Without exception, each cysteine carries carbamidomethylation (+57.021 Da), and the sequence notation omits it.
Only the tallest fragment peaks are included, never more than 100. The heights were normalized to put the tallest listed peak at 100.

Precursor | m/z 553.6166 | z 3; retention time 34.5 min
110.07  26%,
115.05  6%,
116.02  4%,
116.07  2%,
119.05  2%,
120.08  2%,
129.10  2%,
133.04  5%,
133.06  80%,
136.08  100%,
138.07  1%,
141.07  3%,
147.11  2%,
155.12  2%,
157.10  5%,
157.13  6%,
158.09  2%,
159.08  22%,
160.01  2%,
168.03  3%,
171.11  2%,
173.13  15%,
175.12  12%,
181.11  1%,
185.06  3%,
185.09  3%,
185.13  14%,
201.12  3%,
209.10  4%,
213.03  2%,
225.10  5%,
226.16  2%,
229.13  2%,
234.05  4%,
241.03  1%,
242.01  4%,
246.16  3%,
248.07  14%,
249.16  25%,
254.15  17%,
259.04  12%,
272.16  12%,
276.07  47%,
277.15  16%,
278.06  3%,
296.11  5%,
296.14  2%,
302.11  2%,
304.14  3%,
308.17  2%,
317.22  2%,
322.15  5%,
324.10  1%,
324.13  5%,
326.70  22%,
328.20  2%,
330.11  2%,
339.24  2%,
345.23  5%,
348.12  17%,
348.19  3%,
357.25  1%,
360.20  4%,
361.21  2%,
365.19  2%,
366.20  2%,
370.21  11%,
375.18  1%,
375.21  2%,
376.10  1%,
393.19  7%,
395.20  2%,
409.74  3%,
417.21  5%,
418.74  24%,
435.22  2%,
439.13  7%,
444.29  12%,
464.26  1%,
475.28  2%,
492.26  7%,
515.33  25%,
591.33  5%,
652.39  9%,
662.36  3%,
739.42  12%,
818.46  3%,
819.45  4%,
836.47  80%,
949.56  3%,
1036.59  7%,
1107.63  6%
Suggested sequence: DCYLASIPSHAVVAR (confidence 99%)
Elemental formula: C72H115N21O22S; Precursor error: +2.0 ppm; Cleavages seen: 13 of 14; Measured neutral mass: 1657.828 Da
Annotation: 175.12 = y1, 246.16 = y2, 345.23 = y3, 444.29 = y4, 515.33 = y5, 652.39 = y6, 326.70 = y6++, 739.42 = y7, 370.21 = y7++, 836.47 = y8, 418.74 = y8++, 949.56 = y9, 475.28 = y9++, 1036.59 = y10, 1107.63 = y11, 276.07 = b2, 439.13 = b3, 158.09 = y1-NH3, 229.13 = y2-NH3, 328.20 = y3-NH3, 361.21 = y7-H2O++, 818.46 = y8-H2O, 819.45 = y8-NH3, 409.74 = y8-H2O++, 248.07 = a2, 141.07 = int AS-H2O, 157.10 = int PS-CO, 157.13 = int LA-CO, 159.08 = int AS, 171.11 = int AV, 173.13 = int SI-CO, 181.11 = int HA-CO, 185.09 = int PS, 185.13 = int LA, 201.12 = int SI, 209.10 = int HA, 225.10 = int SH, 249.16 = int YL-CO, 254.15 = int LAS-H2O, 272.16 = int LAS, 277.15 = int YL, 296.11 = int CY-CO, 296.14 = int SHA, 304.14 = int PSH-H2O, 308.17 = int HAV, 322.15 = int PSH, 324.10 = int CY, 348.19 = int YLA, 393.19 = int PSHA, 395.20 = int SHAV, 435.22 = int YLAS, 492.26 = int PSHAV, 591.33 = int PSHAVV, 110.07 = imm(H), 133.04 = imm(C(cam)), 136.08 = imm(Y)

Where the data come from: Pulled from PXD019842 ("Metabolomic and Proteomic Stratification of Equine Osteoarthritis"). The sample originates from Equus caballus. Experimental condition: material: synovial fluid; extract: native (no depletion). Proteins were proteolysed with trypsin. Spectra from Q Exactive.